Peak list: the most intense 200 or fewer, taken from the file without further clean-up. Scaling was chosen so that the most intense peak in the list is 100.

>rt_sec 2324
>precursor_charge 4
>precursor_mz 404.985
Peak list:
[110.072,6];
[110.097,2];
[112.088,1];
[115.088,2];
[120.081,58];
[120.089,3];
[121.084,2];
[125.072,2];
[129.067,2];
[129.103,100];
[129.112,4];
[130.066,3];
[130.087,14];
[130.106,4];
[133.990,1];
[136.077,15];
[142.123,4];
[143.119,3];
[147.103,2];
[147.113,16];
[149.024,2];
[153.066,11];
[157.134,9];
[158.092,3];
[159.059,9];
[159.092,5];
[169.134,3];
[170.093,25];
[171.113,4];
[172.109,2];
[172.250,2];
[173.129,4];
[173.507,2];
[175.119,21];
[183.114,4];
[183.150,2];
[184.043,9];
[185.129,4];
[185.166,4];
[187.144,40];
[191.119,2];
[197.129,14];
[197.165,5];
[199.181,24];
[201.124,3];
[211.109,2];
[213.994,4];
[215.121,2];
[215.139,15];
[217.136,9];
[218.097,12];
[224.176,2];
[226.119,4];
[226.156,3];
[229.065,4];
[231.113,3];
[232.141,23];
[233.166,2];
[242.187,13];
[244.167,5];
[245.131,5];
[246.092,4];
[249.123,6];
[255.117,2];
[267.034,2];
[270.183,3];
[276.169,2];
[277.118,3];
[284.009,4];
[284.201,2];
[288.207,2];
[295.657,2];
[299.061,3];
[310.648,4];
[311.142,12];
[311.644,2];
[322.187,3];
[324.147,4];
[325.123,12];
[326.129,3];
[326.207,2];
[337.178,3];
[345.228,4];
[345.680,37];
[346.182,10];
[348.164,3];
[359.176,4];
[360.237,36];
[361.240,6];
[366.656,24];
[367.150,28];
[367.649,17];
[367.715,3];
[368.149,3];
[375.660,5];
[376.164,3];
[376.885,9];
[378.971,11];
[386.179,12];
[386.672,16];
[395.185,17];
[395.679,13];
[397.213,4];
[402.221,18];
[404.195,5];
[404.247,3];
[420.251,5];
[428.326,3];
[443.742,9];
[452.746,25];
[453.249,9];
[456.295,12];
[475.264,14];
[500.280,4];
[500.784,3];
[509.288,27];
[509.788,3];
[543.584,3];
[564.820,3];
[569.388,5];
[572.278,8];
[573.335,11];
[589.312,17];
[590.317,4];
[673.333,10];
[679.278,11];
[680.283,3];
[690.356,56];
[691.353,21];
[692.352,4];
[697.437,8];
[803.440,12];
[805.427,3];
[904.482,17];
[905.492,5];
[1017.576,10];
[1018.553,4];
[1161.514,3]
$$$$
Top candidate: TGKANKITITNDKGR [good, 90%]
Modified residues: none
Explained intensity: 33%
Measured neutral mass: 1615.911 Da
Ions assigned: 175.119 = y1, 232.141 = y2, 360.237 = y3, 475.264 = y4, 159.092 = y4 3+, 589.312 = y5, 690.356 = y6, 345.680 = y6 2+, 803.440 = y7, 402.221 = y7 2+, 904.482 = y8, 452.746 = y8 2+, 1017.576 = y9, 509.288 = y9 2+, 573.335 = y10 2+, 158.092 = y1-NH3, 172.109 = y3-NH3 2+, 572.278 = y5-NH3, 673.333 = y6-NH3, 443.742 = y8-H2O 2+, 500.280 = y9-H2O 2+, 564.820 = y10-NH3 2+, 112.088 = immonium R-NH3, 129.112 = immonium R, 346.182 = y6 2+ iso1, 361.240 = y3 iso1, 453.249 = y8 2+ iso1, 500.784 = y9-H2O 2+ iso1, 509.788 = y9 2+ iso1, 590.317 = y5 iso1, 905.492 = y8 iso1

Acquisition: This sample is of Homo sapiens origin. Fragmentation was done with HCD.